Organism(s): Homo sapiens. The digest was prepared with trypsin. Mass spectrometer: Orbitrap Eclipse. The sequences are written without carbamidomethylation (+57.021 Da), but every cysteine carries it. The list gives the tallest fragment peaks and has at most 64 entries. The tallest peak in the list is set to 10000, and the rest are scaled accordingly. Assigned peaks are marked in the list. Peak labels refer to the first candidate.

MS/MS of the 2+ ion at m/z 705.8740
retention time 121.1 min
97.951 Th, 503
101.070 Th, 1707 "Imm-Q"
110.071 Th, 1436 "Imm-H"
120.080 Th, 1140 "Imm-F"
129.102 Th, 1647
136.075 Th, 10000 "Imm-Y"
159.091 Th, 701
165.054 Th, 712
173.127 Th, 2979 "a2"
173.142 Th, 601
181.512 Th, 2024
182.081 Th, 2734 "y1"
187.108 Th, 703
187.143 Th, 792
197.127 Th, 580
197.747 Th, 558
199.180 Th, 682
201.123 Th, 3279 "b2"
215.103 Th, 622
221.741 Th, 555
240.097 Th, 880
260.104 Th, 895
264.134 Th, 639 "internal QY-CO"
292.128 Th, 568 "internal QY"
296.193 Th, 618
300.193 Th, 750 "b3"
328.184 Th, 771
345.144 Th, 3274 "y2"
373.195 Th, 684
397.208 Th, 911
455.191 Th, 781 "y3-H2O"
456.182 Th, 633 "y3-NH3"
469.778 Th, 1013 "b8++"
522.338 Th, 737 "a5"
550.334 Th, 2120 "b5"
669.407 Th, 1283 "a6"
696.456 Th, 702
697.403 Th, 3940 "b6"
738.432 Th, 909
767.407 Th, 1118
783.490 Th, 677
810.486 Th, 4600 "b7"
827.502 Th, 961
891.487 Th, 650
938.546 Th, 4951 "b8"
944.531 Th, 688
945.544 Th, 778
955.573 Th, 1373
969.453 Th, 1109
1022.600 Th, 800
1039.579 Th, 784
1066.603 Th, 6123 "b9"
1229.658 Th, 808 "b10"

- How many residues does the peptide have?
  Its length is 11 residues.

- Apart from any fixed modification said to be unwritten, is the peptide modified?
  None to report.

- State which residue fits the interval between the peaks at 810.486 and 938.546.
  Delta = 128.060; match: glutamine (Q) (residue mass 128.059).

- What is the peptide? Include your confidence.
  1. SLVLHFLQQYY (confident)